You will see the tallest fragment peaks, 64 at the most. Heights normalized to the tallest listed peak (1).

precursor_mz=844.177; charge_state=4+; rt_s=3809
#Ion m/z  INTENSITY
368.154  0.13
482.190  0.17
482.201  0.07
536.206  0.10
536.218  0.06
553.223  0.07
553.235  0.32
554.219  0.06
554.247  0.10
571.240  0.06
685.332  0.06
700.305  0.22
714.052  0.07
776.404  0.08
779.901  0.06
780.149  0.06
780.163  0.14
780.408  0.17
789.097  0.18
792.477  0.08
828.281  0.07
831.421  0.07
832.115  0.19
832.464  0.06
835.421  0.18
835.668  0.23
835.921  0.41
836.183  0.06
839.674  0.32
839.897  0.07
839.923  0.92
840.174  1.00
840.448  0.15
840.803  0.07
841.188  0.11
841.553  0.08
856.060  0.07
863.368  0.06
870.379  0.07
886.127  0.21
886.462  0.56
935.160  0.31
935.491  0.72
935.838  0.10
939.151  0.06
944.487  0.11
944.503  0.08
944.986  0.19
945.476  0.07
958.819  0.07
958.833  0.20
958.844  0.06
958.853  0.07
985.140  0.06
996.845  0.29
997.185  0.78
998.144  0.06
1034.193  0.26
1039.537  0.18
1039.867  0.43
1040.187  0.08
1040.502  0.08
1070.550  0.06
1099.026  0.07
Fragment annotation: y16^2 944.487 | y22^3 886.127 | y23^3 +F 935.160 | y24^3 +A 958.833 | y25^3 +N 996.845 | y26^3 +Q 1039.537 | y26^4 779.901 | b5 571.240 | y16-18^2 935.491 | b3-18 368.154 | b4-18 482.201 | b5-18 553.235 | b5-17 554.219 | b6-18 700.305 | b7-18 863.368 | parent-18^4 839.674 | parent-17^4 839.923 | y26^4 13C 780.149 | parent-17^4 13C 840.174 | y22^3 13C 886.462 | y16^2 13C 944.986 | y25^3 13C 997.185 | y26^3 13C 1039.867
Hits:
  EQQNAFYEILHLPNLNEEQRN[Deamidated]GFIQSLK 0.35
  EQQNAFYEILHLPNLN[Deamidated]EEQRNGFIQSLK 0.05
  EQQNAFYEILHLPN[Deamidated]LNEEQRNGFIQSLK 0.05
The site of the modification is ambiguous.
Observed mass: 3372.679 Da

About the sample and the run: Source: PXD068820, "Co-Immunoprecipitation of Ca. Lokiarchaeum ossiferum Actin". organism=Candidatus Lokiarchaeum ossiferum. The sample: material: formaldehyde-crosslinked cell lysate; treatment: IgG beads (control); extract: immunoprecipitation, on-bead digest. Protein cleavage by trypsin. Acquisition was done on timsTOF HT.